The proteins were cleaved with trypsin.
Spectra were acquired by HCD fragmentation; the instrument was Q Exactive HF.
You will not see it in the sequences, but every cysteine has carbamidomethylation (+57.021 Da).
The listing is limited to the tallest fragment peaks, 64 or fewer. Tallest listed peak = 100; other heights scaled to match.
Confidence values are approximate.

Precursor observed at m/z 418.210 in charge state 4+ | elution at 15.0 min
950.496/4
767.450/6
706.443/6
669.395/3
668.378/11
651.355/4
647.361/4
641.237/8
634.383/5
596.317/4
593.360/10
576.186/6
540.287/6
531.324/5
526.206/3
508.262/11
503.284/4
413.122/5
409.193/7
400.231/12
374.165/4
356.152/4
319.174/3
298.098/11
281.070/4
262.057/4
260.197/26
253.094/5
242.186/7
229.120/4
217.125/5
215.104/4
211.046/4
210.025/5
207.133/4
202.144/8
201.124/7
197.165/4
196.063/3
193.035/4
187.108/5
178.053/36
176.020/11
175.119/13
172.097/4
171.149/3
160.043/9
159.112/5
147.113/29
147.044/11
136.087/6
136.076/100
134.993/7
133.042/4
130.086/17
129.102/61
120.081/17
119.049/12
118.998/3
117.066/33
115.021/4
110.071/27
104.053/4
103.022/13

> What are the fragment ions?
y(1) +K = 147.113, y(2) +L = 260.197, y(4) +RD = 531.324, y(5) +H = 668.378, y(6) +V = 767.450, b(4) = 576.186, y(1)-H2O = 129.102, y(1)-NH3 = 130.086, y(2)-H2O = 242.186, y(5)-NH3 = 651.355, internal-HRD = 409.193, internal-CHD = 413.122, internal-VHRD = 508.262, internal-CHDL = 526.206, imm(H) = 110.071, imm(C(cam)) = 133.042, imm(Y) = 136.076

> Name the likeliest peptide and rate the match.
YCHDLDVVHRDLK (prob. 0.99)

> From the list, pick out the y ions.
y1, y2, y4, y5 and y6.

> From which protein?
Testis-specific serine/threonine-protein kinase 1 (Tssk1b, Q61241), residues 126 to 138; it is shared, with other genes numbering 1.

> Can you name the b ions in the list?
b4.

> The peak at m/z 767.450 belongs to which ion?
The peak at m/z 767.450 is y(6): the last 6 residues (VHRDLK), charge 1+.